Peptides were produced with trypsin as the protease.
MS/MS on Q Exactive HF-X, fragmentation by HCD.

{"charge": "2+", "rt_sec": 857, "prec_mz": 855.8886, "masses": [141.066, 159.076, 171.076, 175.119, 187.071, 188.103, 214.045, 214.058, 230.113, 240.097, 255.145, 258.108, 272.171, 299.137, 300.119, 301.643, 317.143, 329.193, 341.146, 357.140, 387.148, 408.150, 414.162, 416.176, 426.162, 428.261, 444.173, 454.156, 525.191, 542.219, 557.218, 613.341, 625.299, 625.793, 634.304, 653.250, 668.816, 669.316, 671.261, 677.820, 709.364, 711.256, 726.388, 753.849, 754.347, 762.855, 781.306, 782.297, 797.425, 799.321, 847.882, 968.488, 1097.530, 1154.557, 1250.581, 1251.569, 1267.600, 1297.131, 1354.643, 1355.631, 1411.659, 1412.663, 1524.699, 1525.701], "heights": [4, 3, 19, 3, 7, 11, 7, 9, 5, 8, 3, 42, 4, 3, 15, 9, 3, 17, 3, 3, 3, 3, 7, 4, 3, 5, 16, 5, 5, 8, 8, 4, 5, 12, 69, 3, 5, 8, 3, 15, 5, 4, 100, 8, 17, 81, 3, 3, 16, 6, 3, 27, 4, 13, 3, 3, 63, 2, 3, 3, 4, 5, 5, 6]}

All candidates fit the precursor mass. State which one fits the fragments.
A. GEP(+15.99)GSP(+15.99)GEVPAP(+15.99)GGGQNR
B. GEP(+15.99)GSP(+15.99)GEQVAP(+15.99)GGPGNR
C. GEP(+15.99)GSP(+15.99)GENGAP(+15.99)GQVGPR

C, i.e. GEP(+15.99)GSP(+15.99)GENGAP(+15.99)GQVGPR.

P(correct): 90%
Assignments:
159.076: a2
171.076: internal-P(+15.99)G
175.119: y1
187.071: b2
240.097: internal-P(+15.99)GS-H2O
255.145: y2-NH3
258.108: internal-P(+15.99)GS
272.171: y2
299.137: internal-P(+15.99)GQ
300.119: b3
329.193: y3
357.140: b4
387.148: internal-EP(+15.99)GS
414.162: internal-P(+15.99)GEN
416.176: a5
426.162: b5-H2O
428.261: y4
444.173: b5
542.219: internal-P(+15.99)GENGA
557.218: b6
613.341: y6
625.299: y13-H2O++
625.793: y13-NH3++
634.304: y13++
668.816: y14-H2O++
677.820: y14++
709.364: y7-NH3
726.388: y7
753.849: y16-H2O++
754.347: y16-NH3++
762.855: y16++
797.425: y8
968.488: y10
1097.530: y11
1154.557: y12
1250.581: y13-NH3
1267.600: y13
1354.643: y14
1411.659: y15
1412.663: y15 M+1
1524.699: y16
1525.701: y16 M+1